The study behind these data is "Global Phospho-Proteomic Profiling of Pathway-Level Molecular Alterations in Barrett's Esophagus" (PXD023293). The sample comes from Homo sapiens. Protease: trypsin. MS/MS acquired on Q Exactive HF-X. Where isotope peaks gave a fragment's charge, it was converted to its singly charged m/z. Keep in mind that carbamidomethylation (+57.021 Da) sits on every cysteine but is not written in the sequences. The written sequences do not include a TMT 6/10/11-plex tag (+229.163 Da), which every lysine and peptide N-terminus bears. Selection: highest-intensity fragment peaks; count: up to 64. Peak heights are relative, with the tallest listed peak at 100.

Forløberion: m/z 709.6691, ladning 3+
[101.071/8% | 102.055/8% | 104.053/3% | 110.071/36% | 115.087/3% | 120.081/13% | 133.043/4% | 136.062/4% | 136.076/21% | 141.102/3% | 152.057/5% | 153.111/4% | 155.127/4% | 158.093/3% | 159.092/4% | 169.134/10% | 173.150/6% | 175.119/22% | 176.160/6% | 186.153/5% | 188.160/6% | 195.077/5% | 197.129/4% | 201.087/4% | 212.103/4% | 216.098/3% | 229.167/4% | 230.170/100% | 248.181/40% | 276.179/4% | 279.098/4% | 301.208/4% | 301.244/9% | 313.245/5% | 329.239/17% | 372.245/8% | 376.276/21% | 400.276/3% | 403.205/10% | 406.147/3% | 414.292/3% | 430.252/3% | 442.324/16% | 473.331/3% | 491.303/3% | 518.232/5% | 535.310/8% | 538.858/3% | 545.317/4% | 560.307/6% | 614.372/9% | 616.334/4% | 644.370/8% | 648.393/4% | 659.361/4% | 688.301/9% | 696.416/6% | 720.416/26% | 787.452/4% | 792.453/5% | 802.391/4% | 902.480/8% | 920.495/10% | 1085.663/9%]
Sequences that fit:
#1 SVENCM[Oxidation]CVLHNLSYR [good, 85%]
Modifications: oxidation on M6
Chemical formula: C85[13C]4H144N25[15N]O28S3
Monoisotopic mass: 2125.9910 Da
Mass error: -2.6 ppm
Intensity explained: 36%
Cleavages seen: 4 of 14
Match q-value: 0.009
From protein: Plakophilin-1 (PKP1, Q13835)
Species: Homo sapiens
Order taken from the database: S1-E3, C5-V8, L9-Y14
Annotation: y1 at 175.119; y7 at 902.480; b3 at 545.317; b4 at 659.361; y1-NH3 at 158.093; E immonium at 102.055; M immonium at 104.053; H immonium at 110.071; C(cam) immonium at 133.043; Y immonium at 136.076; tag ion at 230.170